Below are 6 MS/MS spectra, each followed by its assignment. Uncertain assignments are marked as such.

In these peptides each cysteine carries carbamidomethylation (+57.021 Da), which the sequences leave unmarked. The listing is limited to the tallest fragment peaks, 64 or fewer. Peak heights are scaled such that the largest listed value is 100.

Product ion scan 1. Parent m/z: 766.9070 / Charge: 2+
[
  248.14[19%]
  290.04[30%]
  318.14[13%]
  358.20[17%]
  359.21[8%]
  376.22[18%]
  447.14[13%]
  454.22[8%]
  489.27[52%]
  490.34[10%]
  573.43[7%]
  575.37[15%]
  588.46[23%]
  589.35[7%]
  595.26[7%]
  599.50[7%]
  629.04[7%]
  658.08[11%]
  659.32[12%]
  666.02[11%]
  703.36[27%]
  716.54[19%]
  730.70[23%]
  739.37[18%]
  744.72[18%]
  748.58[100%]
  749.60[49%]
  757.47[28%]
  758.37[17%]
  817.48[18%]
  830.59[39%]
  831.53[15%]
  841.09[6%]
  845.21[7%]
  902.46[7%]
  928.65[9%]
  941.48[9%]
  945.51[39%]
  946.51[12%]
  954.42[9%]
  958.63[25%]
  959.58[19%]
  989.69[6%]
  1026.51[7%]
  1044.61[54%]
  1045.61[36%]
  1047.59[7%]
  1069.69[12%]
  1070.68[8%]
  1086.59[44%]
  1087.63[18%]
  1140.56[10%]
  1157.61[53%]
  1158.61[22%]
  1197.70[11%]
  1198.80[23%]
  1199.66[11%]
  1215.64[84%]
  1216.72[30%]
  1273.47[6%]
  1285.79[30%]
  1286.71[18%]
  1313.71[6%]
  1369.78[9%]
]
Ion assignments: 489.27 (y4), 716.54 (y6), 1086.59 (y10), 447.14 (b4), 817.48 (b8), 1044.61 (b10), 358.20 (y3-NH3), 1069.69 (y10-NH3), 599.50 (b6-H2O), 1026.51 (b10-H2O), 1140.56 (b11-H2O), 1369.78 (b13-NH3), 902.46 (a9), 490.34 (y4 iso1), 1045.61 (b10 iso1), 1070.68 (y10-NH3 iso1), 1087.63 (y10 iso1)
Leading candidate: FNANAVLSLNNDLK
Certainty: 0.25
Other contenders: SSAQAESLEKLNVR isolated at M+1, 0.10

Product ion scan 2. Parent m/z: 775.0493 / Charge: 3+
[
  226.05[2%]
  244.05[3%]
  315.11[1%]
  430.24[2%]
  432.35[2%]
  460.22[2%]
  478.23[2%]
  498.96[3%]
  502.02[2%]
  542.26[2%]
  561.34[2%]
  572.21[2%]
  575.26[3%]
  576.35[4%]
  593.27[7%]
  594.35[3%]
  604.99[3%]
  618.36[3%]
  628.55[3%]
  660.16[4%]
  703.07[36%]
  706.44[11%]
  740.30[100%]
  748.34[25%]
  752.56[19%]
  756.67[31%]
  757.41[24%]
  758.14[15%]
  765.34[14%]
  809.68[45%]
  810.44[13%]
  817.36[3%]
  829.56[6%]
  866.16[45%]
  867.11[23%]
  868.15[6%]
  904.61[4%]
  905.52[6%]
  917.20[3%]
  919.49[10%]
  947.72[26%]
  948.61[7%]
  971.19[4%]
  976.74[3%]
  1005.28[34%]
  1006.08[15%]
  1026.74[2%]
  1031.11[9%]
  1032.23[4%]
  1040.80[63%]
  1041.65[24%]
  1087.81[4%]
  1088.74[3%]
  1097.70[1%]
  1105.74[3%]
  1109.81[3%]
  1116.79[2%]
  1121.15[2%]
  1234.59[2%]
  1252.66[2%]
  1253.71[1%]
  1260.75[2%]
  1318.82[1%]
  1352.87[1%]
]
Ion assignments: 604.99 (y10++), 703.07 (y12++), 752.56 (y13++), 809.68 (y14++), 866.16 (y15++), 947.72 (y16++), 1005.28 (y17++), 1040.80 (y18++), 244.05 (b2), 430.24 (b4), 593.27 (b5), 706.44 (b6), 919.49 (b8), 575.26 (b5-H2O), 576.35 (b5-NH3), 594.35 (b5 iso1)
Leading candidate: DQADYINVPVEGPYKPAQYR
Certainty: 0.90
Other contenders: n/a

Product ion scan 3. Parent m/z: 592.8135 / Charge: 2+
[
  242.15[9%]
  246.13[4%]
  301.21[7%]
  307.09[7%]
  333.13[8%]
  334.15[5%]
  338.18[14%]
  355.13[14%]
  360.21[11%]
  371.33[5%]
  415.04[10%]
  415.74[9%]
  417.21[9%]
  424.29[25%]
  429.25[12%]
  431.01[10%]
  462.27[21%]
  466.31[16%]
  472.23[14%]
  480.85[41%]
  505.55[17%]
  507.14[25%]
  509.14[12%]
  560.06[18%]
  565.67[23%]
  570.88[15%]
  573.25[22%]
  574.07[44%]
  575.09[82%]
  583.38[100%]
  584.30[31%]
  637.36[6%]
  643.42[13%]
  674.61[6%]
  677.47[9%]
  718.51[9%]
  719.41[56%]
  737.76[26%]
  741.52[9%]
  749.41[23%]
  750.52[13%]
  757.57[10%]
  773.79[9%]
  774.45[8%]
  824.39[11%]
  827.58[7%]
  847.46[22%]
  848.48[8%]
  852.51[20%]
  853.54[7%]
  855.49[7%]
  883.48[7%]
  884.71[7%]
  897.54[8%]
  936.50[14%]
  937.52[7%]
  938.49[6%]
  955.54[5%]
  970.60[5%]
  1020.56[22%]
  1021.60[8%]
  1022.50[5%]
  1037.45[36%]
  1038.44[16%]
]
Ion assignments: no assignments
Leading candidate: no reliable match

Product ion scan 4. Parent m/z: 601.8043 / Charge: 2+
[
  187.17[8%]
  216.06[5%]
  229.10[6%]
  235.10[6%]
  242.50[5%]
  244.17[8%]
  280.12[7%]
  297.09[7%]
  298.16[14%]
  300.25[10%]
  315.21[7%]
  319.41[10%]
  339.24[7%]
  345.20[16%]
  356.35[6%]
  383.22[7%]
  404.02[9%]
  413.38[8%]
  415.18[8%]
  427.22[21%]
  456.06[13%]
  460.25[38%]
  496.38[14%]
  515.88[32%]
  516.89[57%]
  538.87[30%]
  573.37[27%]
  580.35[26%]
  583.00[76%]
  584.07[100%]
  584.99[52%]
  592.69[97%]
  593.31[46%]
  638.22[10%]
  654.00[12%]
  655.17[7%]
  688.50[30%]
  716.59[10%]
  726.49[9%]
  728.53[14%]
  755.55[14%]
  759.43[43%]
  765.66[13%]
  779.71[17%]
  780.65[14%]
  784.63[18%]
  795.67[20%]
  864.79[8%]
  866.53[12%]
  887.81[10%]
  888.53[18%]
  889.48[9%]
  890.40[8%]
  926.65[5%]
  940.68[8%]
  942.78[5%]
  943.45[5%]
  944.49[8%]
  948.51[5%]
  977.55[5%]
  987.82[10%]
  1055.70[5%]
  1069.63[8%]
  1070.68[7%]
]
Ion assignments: no assignments
Leading candidate: none found

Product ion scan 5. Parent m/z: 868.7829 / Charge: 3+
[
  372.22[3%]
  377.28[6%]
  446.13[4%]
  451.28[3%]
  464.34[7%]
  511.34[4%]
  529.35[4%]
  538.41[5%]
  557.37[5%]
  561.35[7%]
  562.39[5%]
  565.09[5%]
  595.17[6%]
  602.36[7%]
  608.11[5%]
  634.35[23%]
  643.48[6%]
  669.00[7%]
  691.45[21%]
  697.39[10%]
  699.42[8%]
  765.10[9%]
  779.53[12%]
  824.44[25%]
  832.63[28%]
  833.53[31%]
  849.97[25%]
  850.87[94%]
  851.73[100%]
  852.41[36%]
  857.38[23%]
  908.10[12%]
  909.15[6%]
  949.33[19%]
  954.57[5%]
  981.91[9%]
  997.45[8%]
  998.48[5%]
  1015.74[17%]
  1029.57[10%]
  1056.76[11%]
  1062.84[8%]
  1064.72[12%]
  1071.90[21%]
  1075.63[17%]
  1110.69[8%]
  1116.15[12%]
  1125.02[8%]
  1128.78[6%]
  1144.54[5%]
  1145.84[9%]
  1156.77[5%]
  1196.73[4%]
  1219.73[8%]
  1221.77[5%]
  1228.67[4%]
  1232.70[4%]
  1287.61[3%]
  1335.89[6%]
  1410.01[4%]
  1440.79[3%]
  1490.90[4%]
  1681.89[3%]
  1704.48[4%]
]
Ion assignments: no assignments
Leading candidate: none found

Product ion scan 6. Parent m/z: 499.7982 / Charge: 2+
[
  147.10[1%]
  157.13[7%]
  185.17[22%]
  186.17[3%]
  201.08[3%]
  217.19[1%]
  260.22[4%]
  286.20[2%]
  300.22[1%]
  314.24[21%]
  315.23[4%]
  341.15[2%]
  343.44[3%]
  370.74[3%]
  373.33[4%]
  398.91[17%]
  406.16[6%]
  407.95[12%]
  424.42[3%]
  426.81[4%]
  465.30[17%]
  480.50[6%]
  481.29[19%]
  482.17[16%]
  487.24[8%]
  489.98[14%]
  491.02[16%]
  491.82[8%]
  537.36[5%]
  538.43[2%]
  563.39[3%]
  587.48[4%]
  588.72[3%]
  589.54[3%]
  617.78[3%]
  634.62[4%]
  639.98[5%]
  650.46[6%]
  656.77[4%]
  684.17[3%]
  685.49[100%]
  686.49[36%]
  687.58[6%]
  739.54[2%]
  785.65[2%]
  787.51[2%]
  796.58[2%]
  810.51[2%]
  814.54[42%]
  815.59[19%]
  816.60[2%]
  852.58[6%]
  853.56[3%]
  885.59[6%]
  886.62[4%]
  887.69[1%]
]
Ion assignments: no assignments
Leading candidate: unidentified

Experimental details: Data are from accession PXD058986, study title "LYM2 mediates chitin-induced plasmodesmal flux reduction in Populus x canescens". The sample was sourced from Populus tremula x Populus alba. The study asks whether poplar LYM2 paralogs and PcLYM2-2 splice variants are made as proteins and bind chitin. Leaf protein extracts of soil-grown grey poplar were enriched on chitin magnetic beads, and the pull-downs were separated by SDS-PAGE, digested in-gel and analysed by LC-MS/MS; there is no control group. Proteolytic enzyme: trypsin. The instrument in this experiment was LTQ Orbitrap Velos. Low-resolution MS/MS; allow 0.5 m/z on fragment masses.